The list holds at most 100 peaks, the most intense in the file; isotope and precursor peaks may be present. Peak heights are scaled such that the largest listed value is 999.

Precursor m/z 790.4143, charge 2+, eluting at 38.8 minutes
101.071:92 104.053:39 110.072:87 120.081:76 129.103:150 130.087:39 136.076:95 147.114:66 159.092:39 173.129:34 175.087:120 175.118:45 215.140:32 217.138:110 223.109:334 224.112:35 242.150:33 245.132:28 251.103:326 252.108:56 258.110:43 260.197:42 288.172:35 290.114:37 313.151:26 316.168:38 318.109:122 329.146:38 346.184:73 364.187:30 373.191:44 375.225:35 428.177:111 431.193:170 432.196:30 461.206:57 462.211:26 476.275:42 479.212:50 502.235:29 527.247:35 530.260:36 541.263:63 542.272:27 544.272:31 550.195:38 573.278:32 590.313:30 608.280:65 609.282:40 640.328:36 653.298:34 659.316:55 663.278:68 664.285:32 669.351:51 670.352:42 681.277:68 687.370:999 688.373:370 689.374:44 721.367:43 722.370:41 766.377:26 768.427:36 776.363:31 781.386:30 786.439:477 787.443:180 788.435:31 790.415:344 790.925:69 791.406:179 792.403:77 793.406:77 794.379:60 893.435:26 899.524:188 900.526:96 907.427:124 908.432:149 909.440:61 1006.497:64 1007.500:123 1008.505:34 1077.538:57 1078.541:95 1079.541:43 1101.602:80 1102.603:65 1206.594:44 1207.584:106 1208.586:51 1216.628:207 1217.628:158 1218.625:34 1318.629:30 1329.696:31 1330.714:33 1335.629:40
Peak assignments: 687.370 y(6), 786.439 y(7), 688.373 y(6) iso1, 223.109 a(2), 251.103 b(2), 1216.628 y(10), 899.524 y(8), 787.443 y(7) iso1, 431.193 IDW[+15.9949] internal, 1217.628 y(10) iso1, 129.103 y(1)-H2O, 318.109 DW[+15.9949] internal, 428.177 PNTD internal, 900.526 y(8) iso1, 136.076 imm(Y), 1101.602 y(9), 346.184 b(3)-H2O, 681.277 b(5), 663.278 b(5)-H2O, 147.114 y(1), 1102.603 y(9) iso1, 541.263 PNTDL internal, 794.379 b(6), 461.206 b(4)-H2O, 252.108 b(2) iso1, 669.351 y(6)-H2O, 479.212 b(4), 689.374 y(6) iso2, 476.275 y(4), 670.352 y(6)-H2O iso1, 260.197 y(2), 159.092 imm(W), 130.087 y(1)-NH3, 316.168 W[+15.9949]I internal, 290.114 DW[+15.9949]-CO internal, 530.260 DW[+15.9949]IV internal, 768.427 y(7)-H2O, 375.225 y(3), 288.172 W[+15.9949]I-CO internal, 224.112 a(2) iso1, 1218.625 y(10) iso2, 653.298 a(5), 664.285 b(5)-H2O iso1, 573.278 y(5)-NH3, 1329.696 y(11), 776.363 b(6)-H2O, 432.196 IDW[+15.9949] internal iso1, 781.386 prec-H2O++, 364.187 b(3), 590.313 y(5), 542.272 PNTDL internal iso1, 766.377 a(6), 313.151 PNT internal, 462.211 b(4)-H2O iso1, 893.435 b(7)
Candidate peptides:
  SYIDW[+15.9949]IVPNTDLK (strong)
Mods: oxidation on W5
Chemical formula: C73H110N16O23
Precursor mass error: +13.3 ppm
Matched intensity: 65%
Backbone bonds with an ion: 11 of 12
Neutral mass: 1578.814 Da
Order not fixed by the main ion series: S1-Y2

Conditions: Species in the dataset: Nitratidesulfovibrio vulgaris str. Hildenborough and Methanococcus maripaludis S2. The sample: material: whole cells; medium: CCMA medium, anaerobic, 37 °C; time: stationary phase. Proteins were cut into peptides with trypsin. These are HCD spectra acquired on Orbitrap Exploris 480.